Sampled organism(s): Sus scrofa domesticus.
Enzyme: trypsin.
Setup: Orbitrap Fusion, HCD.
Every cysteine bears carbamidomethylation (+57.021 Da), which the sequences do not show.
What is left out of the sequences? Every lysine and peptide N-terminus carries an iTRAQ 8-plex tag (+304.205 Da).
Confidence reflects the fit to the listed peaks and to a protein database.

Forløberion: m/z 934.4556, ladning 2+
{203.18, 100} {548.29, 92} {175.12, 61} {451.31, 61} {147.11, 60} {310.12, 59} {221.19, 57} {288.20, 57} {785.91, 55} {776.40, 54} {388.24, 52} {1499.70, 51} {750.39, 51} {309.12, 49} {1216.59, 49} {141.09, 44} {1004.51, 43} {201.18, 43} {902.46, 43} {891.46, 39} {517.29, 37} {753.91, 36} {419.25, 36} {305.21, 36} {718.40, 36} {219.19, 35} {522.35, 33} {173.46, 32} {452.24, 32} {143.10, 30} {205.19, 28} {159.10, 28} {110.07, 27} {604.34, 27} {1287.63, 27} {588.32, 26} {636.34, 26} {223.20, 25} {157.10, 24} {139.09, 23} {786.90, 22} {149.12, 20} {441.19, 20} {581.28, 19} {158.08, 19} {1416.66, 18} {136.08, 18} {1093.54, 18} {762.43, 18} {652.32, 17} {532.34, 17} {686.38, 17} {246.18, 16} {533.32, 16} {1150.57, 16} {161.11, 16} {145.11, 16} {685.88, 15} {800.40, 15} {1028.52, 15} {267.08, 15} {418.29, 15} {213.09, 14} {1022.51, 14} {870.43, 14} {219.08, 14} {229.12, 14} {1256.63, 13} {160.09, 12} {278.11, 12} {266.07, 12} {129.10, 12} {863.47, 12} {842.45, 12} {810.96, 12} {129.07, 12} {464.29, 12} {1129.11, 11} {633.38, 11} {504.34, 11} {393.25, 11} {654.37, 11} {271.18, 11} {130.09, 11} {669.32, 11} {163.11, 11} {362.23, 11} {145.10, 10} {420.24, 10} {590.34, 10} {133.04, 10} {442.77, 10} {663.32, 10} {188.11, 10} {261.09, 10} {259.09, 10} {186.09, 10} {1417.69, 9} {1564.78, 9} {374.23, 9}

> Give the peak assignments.
175.12 [y1]; 288.20 [y2]; 548.29 [y4]; 663.32 [y5]; 776.40 [y6]; 1004.51 [y8]; 1216.59 [y10]; 1287.63 [y11]; 1416.66 [y12]; 452.24 [b1]; 652.32 [b3]; 271.18 [y2-NH3]; 1028.52 [b7-CH4SO]; 1256.63 [b9-CH4SO]; 902.46 [precursor-CH4SO 2+]

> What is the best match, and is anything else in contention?
- M[+15.9949]EAPDLDLDMELR	secure, 99%